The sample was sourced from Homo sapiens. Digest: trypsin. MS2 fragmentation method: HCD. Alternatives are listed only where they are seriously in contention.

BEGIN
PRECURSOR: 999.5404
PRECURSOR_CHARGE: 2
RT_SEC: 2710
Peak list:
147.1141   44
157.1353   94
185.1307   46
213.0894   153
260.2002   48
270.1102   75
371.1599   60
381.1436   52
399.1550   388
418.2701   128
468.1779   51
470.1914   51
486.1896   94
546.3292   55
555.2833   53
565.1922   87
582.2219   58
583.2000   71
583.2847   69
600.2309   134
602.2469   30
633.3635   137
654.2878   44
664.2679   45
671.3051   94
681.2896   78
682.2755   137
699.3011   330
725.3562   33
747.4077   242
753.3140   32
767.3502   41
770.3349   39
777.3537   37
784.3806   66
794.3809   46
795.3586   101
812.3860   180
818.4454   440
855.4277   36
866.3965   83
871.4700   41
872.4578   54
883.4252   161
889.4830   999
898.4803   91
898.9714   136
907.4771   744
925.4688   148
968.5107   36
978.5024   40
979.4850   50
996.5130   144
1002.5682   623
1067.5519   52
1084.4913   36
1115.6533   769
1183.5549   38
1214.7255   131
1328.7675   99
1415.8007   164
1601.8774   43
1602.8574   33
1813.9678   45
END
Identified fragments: 147.11 (y1); 260.20 (y2); 418.27 (y4); 546.33 (y5); 633.36 (y6); 747.41 (y7); 818.45 (y8); 889.48 (y9); 1002.57 (y10); 1115.65 (y11); 1214.73 (y12); 1328.77 (y13); 1415.80 (y14); 1601.88 (y16); 907.48 (y18 2+); 185.13 (b2); 883.43 (b9); 996.51 (b10); 871.47 (y9-H2O); 872.46 (y9-NH3); 898.48 (y18-H2O 2+); 898.97 (y18-NH3 2+); 866.40 (b9-NH3); 978.50 (b10-H2O); 979.49 (b10-NH3); 157.14 (a2); 855.43 (a9); 968.51 (a10); 213.09 (int PD); 270.11 (int PDG); 399.16 (int PDGE); 486.19 (int PDGES); 600.23 (int PDGESN)
Matches: {"ALPDGESNVLIAANSQGTIK": "strong"}
PTMs: none; Calculated monoisotopic mass: 1997.0429 Da; Precursor mass error: +11.7 ppm; Bonds covered: 15 of 19; Precursor neutral mass: 1997.066 Da; Order not shown by the fragments: A1-L2, P3-D4, G5-E6, G17-T18